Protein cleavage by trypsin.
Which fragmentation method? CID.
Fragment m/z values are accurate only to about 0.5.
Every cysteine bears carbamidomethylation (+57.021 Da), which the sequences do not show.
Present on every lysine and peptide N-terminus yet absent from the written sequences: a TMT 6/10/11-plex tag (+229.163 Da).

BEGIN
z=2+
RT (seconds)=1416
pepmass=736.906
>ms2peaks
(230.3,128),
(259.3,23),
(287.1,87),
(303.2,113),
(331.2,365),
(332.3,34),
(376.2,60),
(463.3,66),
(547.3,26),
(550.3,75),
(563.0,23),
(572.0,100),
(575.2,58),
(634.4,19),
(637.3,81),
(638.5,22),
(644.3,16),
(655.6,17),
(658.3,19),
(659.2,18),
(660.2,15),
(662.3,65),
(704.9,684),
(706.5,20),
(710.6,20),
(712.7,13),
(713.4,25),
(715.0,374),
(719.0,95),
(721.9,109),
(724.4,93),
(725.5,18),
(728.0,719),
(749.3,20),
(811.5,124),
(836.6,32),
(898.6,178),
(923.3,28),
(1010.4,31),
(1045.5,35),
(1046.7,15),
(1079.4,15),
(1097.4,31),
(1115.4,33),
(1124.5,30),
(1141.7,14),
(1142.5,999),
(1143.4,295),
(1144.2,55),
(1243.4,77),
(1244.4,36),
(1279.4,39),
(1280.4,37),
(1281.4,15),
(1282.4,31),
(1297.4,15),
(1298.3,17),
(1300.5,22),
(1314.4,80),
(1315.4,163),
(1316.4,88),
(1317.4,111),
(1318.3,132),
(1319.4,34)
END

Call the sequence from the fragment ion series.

For precursor m/z 736.906 and charge 2+: neutral mass 1471.797 Da.

Starting from water plus a proton (19.018), the y series reads from the C-terminus:
y1 376.2: +357.2 = K(+229.16)
y2 463.3: +87.1 = S
y3 550.3: +87.0 = S
y4 637.3: +87.0 = S
y5 724.4: +87.1 = S
y6 811.5: +87.1 = S
y7 898.6: +87.1 = S
y8 1045.5: +146.9 = F
y9 1142.5: +97.0 = P
MH+ minus the last y ion: 330.3 = T with the terminal +229.16

b series, read from the N-terminus, beginning at a proton (1.007):
b1 331.2: +330.2 = T with the terminal +229.16
b3 575.2: +244.0 = tentatively D + E, or F + P, or L/I + M, or M(+15.99) + P, order unknown
b4 662.3: +87.1 = S
b5 749.3: +87.0 = S
b7 923.3: +174.0 = a gap consistent with S + S
b8 1010.4: +87.1 = S
b9 1097.4: +87.0 = S
Whole peptide (MH+, less water) minus the last b ion: 357.4 = K(+229.16)

TPFSSSSSSK, calculated mass 1471.792 Da, is the peptide that was matched.

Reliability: near certain, 99%
Ions assigned:
- 303.2: a1
- 331.2: b1
- 376.2: y1
- 463.3: y2
- 547.3: a3
- 550.3: y3
- 572.0: y9²⁺
- 575.2: b3
- 637.3: y4
- 638.5: y4 M+1
- 644.3: b4-H2O
- 662.3: b4
- 724.4: y5
- 725.5: y5 M+1
- 728.0: p-H2O²⁺
- 749.3: b5
- 811.5: y6
- 898.6: y7
- 923.3: b7
- 1010.4: b8
- 1045.5: y8
- 1046.7: y8 M+1
- 1097.4: b9
- 1124.5: y9-H2O
- 1142.5: y9
- 1143.4: y9 M+1